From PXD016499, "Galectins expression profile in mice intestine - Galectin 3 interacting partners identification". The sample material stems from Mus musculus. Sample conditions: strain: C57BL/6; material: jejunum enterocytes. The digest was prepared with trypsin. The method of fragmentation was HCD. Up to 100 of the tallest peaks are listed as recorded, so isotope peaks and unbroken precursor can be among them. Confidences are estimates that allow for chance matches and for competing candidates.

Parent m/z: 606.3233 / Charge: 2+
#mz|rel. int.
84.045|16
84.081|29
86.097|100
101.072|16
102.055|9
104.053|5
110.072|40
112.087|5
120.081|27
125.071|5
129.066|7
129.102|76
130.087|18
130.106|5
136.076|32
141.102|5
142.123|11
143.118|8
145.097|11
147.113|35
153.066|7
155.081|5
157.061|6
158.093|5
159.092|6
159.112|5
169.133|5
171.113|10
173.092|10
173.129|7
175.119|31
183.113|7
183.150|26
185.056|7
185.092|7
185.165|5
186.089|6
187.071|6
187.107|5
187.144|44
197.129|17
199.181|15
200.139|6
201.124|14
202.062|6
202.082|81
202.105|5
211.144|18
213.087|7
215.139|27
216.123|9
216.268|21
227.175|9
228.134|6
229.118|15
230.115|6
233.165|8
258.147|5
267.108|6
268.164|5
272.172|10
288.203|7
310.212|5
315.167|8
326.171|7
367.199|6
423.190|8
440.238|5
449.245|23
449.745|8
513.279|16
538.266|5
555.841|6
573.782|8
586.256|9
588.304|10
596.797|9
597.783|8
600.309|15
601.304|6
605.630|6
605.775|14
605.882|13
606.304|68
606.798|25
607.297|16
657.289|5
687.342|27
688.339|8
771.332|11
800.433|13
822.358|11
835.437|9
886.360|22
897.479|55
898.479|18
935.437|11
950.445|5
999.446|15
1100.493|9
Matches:
1) SNLPLSSPSPGR (99%)
Error: +1.2 ppm | Matched intensity: 29% | Bonds covered: 7 of 11 | Species: Mus musculus | Measured neutral mass: 1210.632 Da | Cleavage: one end was not made by the enzyme
Annotation: 86.097: imm. L/I, 202.082: b2, 897.479: y9, 175.119: y1, 687.342: y7, 449.245: y9 2+, 898.479: y9 M+1, 513.279: y5, 600.309: y6, 800.433: y8, 449.745: y9 2+ M+1, 315.167: b3, 688.339: y7 M+1, 185.056: b2-NH3, 440.238: y9-H2O 2+, 112.087: imm. R-NH3, 158.093: y1-NH3